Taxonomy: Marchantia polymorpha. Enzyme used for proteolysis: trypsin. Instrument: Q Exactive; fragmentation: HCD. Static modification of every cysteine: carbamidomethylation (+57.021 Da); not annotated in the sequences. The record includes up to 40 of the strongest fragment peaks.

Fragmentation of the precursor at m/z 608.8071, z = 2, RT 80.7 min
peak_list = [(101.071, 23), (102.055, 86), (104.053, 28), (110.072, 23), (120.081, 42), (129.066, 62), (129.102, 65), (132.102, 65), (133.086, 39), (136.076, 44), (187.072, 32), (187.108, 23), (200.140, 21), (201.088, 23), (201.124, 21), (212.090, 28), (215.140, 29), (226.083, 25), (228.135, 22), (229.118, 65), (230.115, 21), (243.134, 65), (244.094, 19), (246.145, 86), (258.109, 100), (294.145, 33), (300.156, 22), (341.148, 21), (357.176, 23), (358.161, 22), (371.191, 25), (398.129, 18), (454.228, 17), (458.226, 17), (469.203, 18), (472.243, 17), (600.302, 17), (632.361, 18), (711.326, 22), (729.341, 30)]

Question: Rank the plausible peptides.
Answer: AGELSAAELENL, almost certain, 99%

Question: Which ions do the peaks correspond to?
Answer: a2 101.071, imm E 102.055, b2 129.066, y1 132.102, GE internal 187.072, AE internal 201.088, LS internal 201.124, EL-28 internal 215.140, EN-18 internal 226.083, y2-18 228.135, y2-17 229.118, a3 230.115, EL internal 243.134, EN internal 244.094, y2 246.145, b3 258.109, GEL internal 300.156, y3-18 357.176, y3-17 358.161, b4 371.191, b5 458.226, b7 600.302, b8-18 711.326, b8 729.341